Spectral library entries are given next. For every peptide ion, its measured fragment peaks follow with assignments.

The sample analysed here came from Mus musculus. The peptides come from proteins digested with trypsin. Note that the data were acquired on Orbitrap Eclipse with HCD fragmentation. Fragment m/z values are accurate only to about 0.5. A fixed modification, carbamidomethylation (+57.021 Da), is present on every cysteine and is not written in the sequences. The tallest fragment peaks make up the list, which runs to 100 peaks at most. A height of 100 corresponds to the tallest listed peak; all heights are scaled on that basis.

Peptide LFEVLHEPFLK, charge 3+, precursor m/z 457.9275
183.08 13
185.23 15
186.19 6
187.10 11
197.16 7
199.23 21
200.21 9
201.17 27
211.11 7
213.12 11
215.21 13
217.07 12
223.18 9
227.25 15
229.18 20
230.10 11
232.15 26
233.17 100 a2
234.09 9
242.22 12 y2-H2O
245.14 11
246.20 7
249.05 29
251.09 10
260.11 32 y2
261.04 20
267.14 13
272.15 9
273.17 8
277.14 45
298.13 9
327.01 16
328.06 8
329.25 8
330.14 8
331.23 7
341.18 6
341.96 6
343.19 8
344.22 7
345.24 18
350.27 8
358.21 12
359.14 13
371.15 10
376.17 25
380.18 8
385.78 56 y6++
387.10 10
390.16 7 b3
399.22 8
407.48 13
413.34 6
422.28 6
429.23 6
430.14 15
440.04 23
441.12 18
442.27 45 y7++
443.16 6
446.24 7
448.47 7
449.22 18
452.15 6
465.08 7
469.58 7
475.23 13
479.24 12
488.18 8
491.92 43 y8++
492.95 9
504.32 72 y4
505.27 11 y4 13C
512.26 6
524.36 7
543.19 8
547.45 61
556.42 80 y9++
572.31 6
590.46 15
599.41 8
608.49 13
615.38 25
626.24 13
629.84 96 y10++
630.45 52
633.37 30 y5
687.30 7
688.49 8
702.26 9
755.55 31
770.46 56 y6
771.55 18 y6 13C
852.45 13
883.55 37 y7
884.59 10 y7 13C
965.39 7
982.64 22 y8
983.57 7 y8 13C
999.60 8
ID confidence: 0.99

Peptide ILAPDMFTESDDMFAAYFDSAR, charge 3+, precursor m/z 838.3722
183.28 13
185.17 19
199.18 38 a2
200.26 16
201.12 28
203.11 18
213.09 14
227.27 47 b2
228.19 15
229.06 45
244.28 16
245.07 13
246.17 14 y2
260.14 13
262.15 15
270.17 15
298.21 22 b3
300.16 18
301.13 19
328.05 14
330.09 14
333.24 33 y3
357.00 15
385.25 16
387.26 15
398.27 13
415.19 21
431.08 14
448.34 23 y4
482.19 16
522.24 16
524.67 21
529.51 13
530.31 14
592.90 13
595.32 36 y5
596.20 19
612.73 16
618.37 15
627.09 17
638.11 13
641.97 15
669.27 13
678.43 13
705.41 15
734.60 15
736.27 13
737.58 16
758.36 65 y6
759.31 47
763.47 14
764.50 16
772.81 14
775.38 12
776.30 16
777.14 19
784.45 13
788.35 100 b7
790.37 15
792.15 16
813.09 18 y14++
819.35 15
821.41 25
824.16 13
827.58 19
829.50 65 y7
830.36 70
831.38 26
833.22 13
845.45 15
872.44 20
873.39 15
892.88 23
895.33 13
897.42 13
898.89 31
900.56 62 y8
901.49 49
914.63 21
923.40 16
935.65 32
936.70 24
948.39 17
955.37 16
964.91 13
974.53 20
977.38 15
978.84 13
994.54 14
1001.90 17
1004.38 19
1010.59 15
1020.37 13
1038.46 19
1039.41 15
1047.54 35 y9
1048.52 32
1049.59 16
1058.54 14
1071.46 14
ID confidence: 0.99

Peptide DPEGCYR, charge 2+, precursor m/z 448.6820
175.32 7
177.01 5
185.14 43 a2
187.19 7
195.07 14 b2-H2O
197.11 4
199.16 12
205.15 5
213.13 25 b2
215.14 11
216.44 8
223.12 54
225.06 8
227.02 10
228.18 9
232.29 5
233.28 4
234.13 23
244.06 5
246.12 7
248.39 14
251.03 17
257.14 9
259.08 6
260.08 10
265.19 5
272.10 5
277.20 5
278.16 38 y4++
285.99 6
288.17 5
289.92 4
291.65 13
296.09 5
298.04 5
302.31 6
307.08 9
311.16 4
314.76 5
320.59 8
321.19 7
323.73 12
329.15 8
332.29 6
338.17 19 y2
338.89 17
342.11 7 b3
347.65 8
349.30 18
354.77 6
359.23 17
363.22 8
369.54 4
382.23 10
383.33 5
384.71 5
391.21 40 y6++
396.22 11
397.42 6
399.23 5 b4
404.14 4
405.17 11
413.72 7
414.32 5
422.20 5
426.20 5
431.07 22
439.62 22 precursor-H2O++
442.91 6
481.17 4
485.15 6
498.39 11 y3
521.50 6
523.29 5
529.31 21
533.37 5
538.11 10
547.37 6
553.20 6
553.76 5
555.29 88 y4
556.37 5 y4 13C
565.60 4
566.23 5
575.33 11
582.39 44
616.74 5
628.26 8
640.32 9
646.38 34
666.15 25
672.41 5
682.31 8
684.36 100 y5
694.34 5
726.41 39
738.56 6
781.39 6 y6
783.21 7
799.41 5
ID confidence: 0.99

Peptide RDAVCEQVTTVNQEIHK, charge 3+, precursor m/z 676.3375
185.10 9
199.19 22
201.22 19
203.09 10
215.20 15
217.10 13
218.24 12
229.20 12
240.16 17
244.17 9 a2
258.17 26
260.07 21
266.24 12
276.18 8
284.19 34 y2
290.18 10
301.79 13 b5++
314.13 10
316.38 11
320.81 15
328.22 14
333.17 15
349.14 13
357.20 10
366.23 30 b6++
374.72 19
379.15 18
383.12 17
389.11 33
397.31 13 y3
401.34 15
413.28 10
418.26 10
420.24 10
421.39 11
430.25 32 b7++
431.13 11
434.23 9
442.24 62 b4
443.16 9 b4 13C
448.13 8
459.21 15
460.24 12
462.10 12
465.63 9
479.84 30 b8++
484.88 20 y8++
488.29 48
511.26 13
512.22 29
521.47 13
522.00 8 b9-NH3++
526.46 23 y4 or y9-H2O++
530.31 44 b9++
535.13 14
535.78 15
559.46 12
562.71 23
563.60 8
566.33 8
571.94 33 b10-H2O++
574.81 8
577.26 8
587.34 17
602.40 54 b5
627.49 18
631.64 9
640.11 11
641.11 9
653.57 8
654.45 10 y5
658.43 53
659.40 9
659.97 11
664.64 31
667.40 9
670.48 31 precursor-H2O+++
671.19 9
731.25 37 b6
731.99 13
751.32 11 b13++ or y6-NH3
768.36 59 y6
769.24 23 y6 13C
831.48 8 a7
850.36 9
859.42 100 b7
860.35 23 b7 13C
867.70 53
930.48 21
941.63 14
958.48 45 b8
959.43 12 b8 13C
968.54 52 y8
969.52 13 y8 13C
1016.48 9
1051.73 8
1052.62 11
1059.46 11 b9
1069.59 97 y9
1070.69 34 y9 13C
ID confidence: 0.99